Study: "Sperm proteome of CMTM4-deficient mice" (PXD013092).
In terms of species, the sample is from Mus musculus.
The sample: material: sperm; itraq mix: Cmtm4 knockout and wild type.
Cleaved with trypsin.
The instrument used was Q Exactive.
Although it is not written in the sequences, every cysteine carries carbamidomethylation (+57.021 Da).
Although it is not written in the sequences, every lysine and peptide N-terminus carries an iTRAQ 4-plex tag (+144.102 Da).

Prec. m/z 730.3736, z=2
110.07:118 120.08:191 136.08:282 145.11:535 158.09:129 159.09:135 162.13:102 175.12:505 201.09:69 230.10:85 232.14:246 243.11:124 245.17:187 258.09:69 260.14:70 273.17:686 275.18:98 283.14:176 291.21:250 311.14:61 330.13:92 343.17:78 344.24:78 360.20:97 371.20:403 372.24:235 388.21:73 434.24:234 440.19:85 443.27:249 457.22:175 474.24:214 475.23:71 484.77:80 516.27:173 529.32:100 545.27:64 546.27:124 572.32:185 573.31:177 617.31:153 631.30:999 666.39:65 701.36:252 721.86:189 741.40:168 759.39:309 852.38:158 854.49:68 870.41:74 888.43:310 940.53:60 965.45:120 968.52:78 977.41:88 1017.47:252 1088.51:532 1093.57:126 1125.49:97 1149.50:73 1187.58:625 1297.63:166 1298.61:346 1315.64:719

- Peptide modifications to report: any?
  No modification to report.

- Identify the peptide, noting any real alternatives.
  #1 QVAEEWVNQGR	99%

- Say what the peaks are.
  - 145.11: cleaved tag
- 158.09: y1-NH3
- 159.09: immonium W
- 175.12: y1
- 201.09: internal AE
- 232.14: y2
- 243.11: internal NQ
- 245.17: a1
- 273.17: b1
- 330.13: internal AEE
- 343.17: y3-NH3
- 344.24: a2
- 360.20: y3
- 372.24: b2
- 443.27: b3
- 457.22: y4-NH3
- 474.24: y4
- 572.32: b4
- 573.31: y5
- 701.36: b5
- 721.86: precursor-NH3 2+
- 759.39: y6
- 870.41: b6-NH3
- 888.43: y7
- 1017.47: y8
- 1088.51: y9
- 1187.58: y10

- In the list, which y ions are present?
  y1, y2, y3, y4, y5, y6, y7, y8, y9 and y10.

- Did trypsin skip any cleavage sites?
  No.

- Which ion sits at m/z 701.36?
  The peak at m/z 701.36 belongs to b5, i.e. the first 5 residues (QVAEE), charge 1+.